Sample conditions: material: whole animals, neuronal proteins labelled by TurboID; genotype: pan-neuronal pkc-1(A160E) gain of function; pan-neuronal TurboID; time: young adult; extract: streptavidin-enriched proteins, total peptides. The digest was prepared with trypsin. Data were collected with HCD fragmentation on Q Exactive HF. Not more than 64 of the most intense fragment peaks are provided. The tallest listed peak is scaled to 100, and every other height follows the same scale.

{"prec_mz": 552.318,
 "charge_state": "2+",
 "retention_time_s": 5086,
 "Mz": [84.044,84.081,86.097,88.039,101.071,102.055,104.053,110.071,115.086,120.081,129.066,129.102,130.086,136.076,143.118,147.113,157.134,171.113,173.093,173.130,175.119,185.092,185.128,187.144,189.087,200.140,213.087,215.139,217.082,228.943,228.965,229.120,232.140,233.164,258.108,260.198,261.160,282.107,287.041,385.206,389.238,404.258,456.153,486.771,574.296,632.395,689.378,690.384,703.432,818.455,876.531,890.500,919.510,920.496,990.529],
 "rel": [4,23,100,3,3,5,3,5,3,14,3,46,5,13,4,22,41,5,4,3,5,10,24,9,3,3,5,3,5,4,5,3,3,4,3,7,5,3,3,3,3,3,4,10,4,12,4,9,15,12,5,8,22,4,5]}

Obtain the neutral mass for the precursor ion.
Evaluating 2 × (m/z − 1.00728) gives 1102.621 Da.

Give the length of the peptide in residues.
Residue count: 11.

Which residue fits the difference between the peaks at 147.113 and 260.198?
The separation is 113.085, consistent with leucine or isoleucine (L/I) at residue mass 113.084.

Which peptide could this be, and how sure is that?
1. LATDAASTILK [0.99]

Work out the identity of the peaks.
84.081,imm. K-NH3
86.097,imm. L/I
88.039,imm. D
129.102,y1-H2O
130.086,y1-NH3
147.113,y1
157.134,a2
173.093,AT internal
185.128,b2
187.144,TI-CO internal
189.087,ST internal
215.139,TI internal
217.082,TD internal
258.108,DAA internal
260.198,y2
486.771,y10-H2O^2+
632.395,y6
703.432,y7
818.455,y8
919.510,y9
990.529,y10

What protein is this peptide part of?
T-complex protein 1 subunit theta (cct-8, Q9N358), residues 508 to 518.

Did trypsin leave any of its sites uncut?
The peptide contains none.